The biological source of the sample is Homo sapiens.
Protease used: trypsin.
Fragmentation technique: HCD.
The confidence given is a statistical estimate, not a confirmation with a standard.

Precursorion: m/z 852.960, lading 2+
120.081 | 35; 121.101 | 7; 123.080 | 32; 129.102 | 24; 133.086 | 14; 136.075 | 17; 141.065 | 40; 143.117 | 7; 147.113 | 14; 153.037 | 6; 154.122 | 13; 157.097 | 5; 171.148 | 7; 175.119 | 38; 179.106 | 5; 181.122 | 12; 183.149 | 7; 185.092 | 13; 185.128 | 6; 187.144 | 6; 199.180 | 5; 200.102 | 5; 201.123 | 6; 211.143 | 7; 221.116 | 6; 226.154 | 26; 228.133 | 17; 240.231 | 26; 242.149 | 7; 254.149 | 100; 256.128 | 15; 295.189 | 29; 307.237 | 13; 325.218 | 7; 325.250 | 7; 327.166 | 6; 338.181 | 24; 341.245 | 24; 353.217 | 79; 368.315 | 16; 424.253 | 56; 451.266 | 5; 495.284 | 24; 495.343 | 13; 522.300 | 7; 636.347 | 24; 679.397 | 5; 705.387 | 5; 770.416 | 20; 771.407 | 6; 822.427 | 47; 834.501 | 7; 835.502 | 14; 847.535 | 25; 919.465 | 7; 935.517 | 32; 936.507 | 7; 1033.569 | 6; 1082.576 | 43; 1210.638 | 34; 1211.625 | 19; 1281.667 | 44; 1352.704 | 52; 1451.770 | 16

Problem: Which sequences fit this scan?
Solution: [Carbamyl]-PLVAAQFLWNALYR
ID confidence: 99%

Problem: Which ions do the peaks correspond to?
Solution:
| m/z | ion |
|---|---|
| 120.081 | imm. F |
| 136.075 | imm. Y |
| 141.065 | b1 |
| 175.119 | y1 |
| 185.128 | AL internal |
| 200.102 | AQ internal |
| 226.154 | a2 |
| 242.149 | VAA internal |
| 254.149 | b2 |
| 325.218 | a3 |
| 338.181 | y2 |
| 353.217 | b3 |
| 424.253 | b4 |
| 451.266 | y3 |
| 495.284 | b5 |
| 522.300 | y4 |
| 636.347 | y5 |
| 770.416 | b7 |
| 822.427 | y6 |
| 935.517 | y7 |
| 1082.576 | y8 |
| 1210.638 | y9 |
| 1281.667 | y10 |
| 1352.704 | y11 |
| 1451.770 | y12 |

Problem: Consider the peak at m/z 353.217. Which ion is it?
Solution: The peak at m/z 353.217 is the ion b3, which here means the first 3 residues (PLV), charge 1+.

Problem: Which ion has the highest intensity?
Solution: You are looking at b2 at m/z 254.149, which corresponds to the first 2 residues (PL), charge 1+.

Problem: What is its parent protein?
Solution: Protein-lysine N-trimethyltransferase SMYD5 (SMYD5, Q6GMV2), residues 53 to 66.